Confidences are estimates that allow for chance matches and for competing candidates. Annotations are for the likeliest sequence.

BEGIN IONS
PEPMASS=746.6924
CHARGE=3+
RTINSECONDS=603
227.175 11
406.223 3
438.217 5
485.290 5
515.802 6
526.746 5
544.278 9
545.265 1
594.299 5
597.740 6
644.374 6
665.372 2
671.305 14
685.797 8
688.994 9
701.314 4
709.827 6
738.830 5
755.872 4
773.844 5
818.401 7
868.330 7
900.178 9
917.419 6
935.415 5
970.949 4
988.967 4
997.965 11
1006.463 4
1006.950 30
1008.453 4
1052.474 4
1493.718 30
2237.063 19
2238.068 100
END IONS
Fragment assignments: 1052.474 (y10), 526.746 (y10++), 709.827 (y14++), 773.844 (y16++ +GA), 935.415 (y19++ +DAH), 970.949 (y20++ +A), 1006.463 (y21++ +A), 671.305 (y21+++), 227.175 (b2 +IL), 701.314 (y14-NH3++), 2238.068 (precursor)
Candidate peptides:
  ILAADAHGAHGTAHGESAEASHK (good)
Calculated monoisotopic mass: 2237.0574 Da
Intensity explained: 45%
Bonds covered: 6 of 22
Source protein: Quinol:cytochrome c oxidoreductase quinone-binding subunit 2 (SAMN05444388_101276, A0A1M6RC66)
Protein positions: 40-62
Organism: Flavobacterium johnsoniae
Neutral mass: 2237.055 Da
Residues the ladder does not order: D5-H7, G8-A9, H10-A13, H14-K23

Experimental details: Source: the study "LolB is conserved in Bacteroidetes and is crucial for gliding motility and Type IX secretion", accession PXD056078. Origin (species): Flavobacterium johnsoniae. Protease used: trypsin. What were the spectra measured on? timsTOF Pro.